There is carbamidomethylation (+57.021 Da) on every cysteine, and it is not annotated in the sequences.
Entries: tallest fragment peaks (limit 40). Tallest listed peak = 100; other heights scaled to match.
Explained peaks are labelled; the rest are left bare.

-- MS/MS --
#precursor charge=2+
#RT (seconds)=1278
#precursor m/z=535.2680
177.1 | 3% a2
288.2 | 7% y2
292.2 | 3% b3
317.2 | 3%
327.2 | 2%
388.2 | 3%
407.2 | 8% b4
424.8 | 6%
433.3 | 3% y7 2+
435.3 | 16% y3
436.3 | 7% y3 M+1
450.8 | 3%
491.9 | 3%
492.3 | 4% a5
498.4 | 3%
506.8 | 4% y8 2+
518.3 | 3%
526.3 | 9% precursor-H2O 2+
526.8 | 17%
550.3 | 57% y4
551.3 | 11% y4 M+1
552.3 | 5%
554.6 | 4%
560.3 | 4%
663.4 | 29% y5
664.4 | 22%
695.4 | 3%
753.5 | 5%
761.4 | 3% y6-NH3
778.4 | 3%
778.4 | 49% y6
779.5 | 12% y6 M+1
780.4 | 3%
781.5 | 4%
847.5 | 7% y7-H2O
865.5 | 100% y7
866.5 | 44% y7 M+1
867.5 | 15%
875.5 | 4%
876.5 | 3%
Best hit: GFSDLDFLR
P(correct): 99%
Bonds covered: 7 of 8
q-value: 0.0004
Measured neutral mass: 1068.521 Da
Cleavage: one end was not made by the enzyme
Stretches of unproven order: L8-R9

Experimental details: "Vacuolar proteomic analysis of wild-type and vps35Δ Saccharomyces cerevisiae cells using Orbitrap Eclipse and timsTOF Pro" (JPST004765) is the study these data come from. The sample was sourced from Saccharomyces cerevisiae. Vacuoles isolated from stationary-phase yeast cells; label-free LC-MS/MS acquired on Orbitrap Eclipse and timsTOF Pro for cross-validation. Recorded for this sample: strain: BY4741; material: isolated vacuoles; genotype: wild type; time: stationary phase. Proteins were subjected to digestion with trypsin. Fragment m/z values are accurate only to about 0.5.